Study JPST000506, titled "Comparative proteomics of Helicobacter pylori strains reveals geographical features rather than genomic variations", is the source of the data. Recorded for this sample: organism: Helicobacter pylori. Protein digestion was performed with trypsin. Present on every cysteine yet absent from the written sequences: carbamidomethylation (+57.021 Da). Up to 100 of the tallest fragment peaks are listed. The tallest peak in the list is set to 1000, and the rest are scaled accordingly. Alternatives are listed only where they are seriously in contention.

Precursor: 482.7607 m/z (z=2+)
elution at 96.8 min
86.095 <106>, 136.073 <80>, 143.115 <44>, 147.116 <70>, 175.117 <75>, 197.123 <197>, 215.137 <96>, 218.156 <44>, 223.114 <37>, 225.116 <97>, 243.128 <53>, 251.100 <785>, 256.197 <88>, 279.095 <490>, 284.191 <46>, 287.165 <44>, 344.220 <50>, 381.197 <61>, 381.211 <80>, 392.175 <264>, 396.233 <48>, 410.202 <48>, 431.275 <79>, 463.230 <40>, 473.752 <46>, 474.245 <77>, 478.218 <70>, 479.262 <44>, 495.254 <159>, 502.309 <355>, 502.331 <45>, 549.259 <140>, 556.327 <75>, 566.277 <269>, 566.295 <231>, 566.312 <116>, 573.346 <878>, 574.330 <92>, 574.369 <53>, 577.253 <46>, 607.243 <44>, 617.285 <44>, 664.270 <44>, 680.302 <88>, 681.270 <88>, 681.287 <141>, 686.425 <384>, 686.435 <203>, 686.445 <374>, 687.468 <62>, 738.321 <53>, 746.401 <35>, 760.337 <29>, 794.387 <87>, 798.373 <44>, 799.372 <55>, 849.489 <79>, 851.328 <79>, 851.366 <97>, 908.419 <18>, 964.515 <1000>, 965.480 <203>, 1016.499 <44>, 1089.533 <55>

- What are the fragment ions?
  y1 at 175.117 | y3 at 431.275 | y4 at 502.309 | y5 at 573.346 | y6 at 686.435 | y7 at 849.489 | b2 at 279.095 | b3 at 392.175 | y5-NH3 at 556.327 | a2 at 251.100 | parent-H2O 2+ at 473.752 | parent-NH3 2+ at 474.245 | parent at 964.515 | L/I immonium at 86.095 | Y immonium at 136.073

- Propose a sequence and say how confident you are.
  DYLAAQKR (firm, 99%)

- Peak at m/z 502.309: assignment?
  That's y4 at m/z 502.309, in other words the last 4 residues (AQKR), charge 1+.

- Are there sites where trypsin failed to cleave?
  Yes: after K7 (1 in all).

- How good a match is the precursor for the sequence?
  Referenced to the computed m/z of 482.7642, the error is -7.2 ppm.

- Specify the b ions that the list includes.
  b2 and b3.